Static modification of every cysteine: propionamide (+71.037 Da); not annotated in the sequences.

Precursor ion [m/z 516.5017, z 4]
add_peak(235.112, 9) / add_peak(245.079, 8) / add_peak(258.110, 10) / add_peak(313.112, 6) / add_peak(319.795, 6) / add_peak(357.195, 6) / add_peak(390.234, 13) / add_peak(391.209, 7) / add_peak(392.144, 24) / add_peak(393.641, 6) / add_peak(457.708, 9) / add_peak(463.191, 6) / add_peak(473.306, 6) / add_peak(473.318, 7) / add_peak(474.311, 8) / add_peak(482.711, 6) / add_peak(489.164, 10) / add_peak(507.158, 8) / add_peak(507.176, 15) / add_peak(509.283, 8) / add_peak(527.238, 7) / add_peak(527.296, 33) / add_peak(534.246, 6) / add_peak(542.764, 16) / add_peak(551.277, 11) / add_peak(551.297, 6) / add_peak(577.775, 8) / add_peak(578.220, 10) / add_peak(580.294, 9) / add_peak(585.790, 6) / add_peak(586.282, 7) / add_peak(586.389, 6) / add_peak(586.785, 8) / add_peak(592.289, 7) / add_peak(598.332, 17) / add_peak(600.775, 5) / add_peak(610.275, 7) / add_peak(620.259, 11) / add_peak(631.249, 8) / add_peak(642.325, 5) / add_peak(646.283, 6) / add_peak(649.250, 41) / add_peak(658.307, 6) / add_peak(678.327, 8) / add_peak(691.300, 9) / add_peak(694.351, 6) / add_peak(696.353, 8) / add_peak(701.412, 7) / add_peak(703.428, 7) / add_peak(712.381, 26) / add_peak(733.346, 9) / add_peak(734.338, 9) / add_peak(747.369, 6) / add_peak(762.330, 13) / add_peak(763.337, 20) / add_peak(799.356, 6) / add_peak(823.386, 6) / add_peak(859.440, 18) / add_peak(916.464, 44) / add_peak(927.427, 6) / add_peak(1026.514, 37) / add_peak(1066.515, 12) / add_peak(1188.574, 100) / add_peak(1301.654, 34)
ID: AADFEDLLSGQGFNAHKDK, probability 99%
Modified residues: none
Chemical formula: C90H135N25O31
Error: +1.0 ppm
Explained intensity: 62%
Backbone bonds with an ion: 11 of 18
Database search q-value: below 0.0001
Protein: Auxilin (DNAJC6, O75061)
Protein positions: 779-797
Measured neutral mass: 2061.978 Da
Order not fixed by the main ion series: A1-D3, F4-D6, G10-Q11, K17-K19
Fragment assignments: int(ED) at 245.079, b3 at 258.110, y3 at 390.234, int(DFE) at 392.144, int(DFED) at 507.176, y4-H2O at 509.283, y4 at 527.296, y10-NH3++ at 542.764, y10++ at 551.277, y11-H2O++ at 585.790, y11-NH3++ at 586.282, y11-NH3++ isotope at 586.785, y5 at 598.332, y12-H2O++ at 642.325, b6 at 649.250, y6-H2O at 694.351, y6 at 712.381, a7 at 734.338, b7 at 762.330, y7 at 859.440, y8 at 916.464, y9-H2O at 1026.514, y11 at 1188.574, y12 at 1301.654

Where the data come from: Origin (species): Homo sapiens. For digestion, trypsin was used. The instrument in this experiment was timsTOF Pro.